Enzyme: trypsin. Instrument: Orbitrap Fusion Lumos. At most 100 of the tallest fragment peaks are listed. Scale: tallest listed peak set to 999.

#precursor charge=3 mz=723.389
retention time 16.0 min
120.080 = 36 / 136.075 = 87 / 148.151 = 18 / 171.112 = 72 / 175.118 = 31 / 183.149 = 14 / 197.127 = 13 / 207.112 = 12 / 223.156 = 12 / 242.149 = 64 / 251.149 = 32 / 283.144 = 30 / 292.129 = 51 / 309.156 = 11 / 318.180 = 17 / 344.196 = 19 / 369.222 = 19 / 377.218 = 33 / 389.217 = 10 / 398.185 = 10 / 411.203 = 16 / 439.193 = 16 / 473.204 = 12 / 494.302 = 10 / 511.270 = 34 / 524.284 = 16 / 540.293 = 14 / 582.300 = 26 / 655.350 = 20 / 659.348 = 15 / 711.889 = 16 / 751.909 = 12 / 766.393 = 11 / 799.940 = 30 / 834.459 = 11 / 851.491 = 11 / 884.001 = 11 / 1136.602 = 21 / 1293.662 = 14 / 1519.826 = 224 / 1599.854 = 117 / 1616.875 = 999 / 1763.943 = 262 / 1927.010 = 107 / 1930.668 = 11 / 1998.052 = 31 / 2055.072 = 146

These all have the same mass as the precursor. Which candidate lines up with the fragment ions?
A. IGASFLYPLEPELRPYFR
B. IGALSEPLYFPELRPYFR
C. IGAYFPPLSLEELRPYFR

Answer: C, IGAYFPPLSLEELRPYFR. Ion matches (b and y): 8 for A, 8 for B and 13 for C.

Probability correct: 99%
Assigned peaks:
m/z 120.080: immonium F
m/z 136.075: immonium Y
m/z 171.112: b_2+
m/z 175.118: y_1+
m/z 242.149: b_3+
m/z 283.144: y_4-NH3++
m/z 292.129: internal GAY
m/z 582.300: y_4+
m/z 655.350: y_10++
m/z 711.889: y_11++
m/z 751.909: y_12-NH3++
m/z 799.940: y_13-H2O++
m/z 834.459: y_6-NH3+
m/z 851.491: y_6+
m/z 1519.826: y_12+
m/z 1599.854: y_13-NH3+
m/z 1616.875: y_13+
m/z 1763.943: y_14+
m/z 1927.010: y_15+
m/z 1998.052: y_16+
m/z 2055.072: y_17+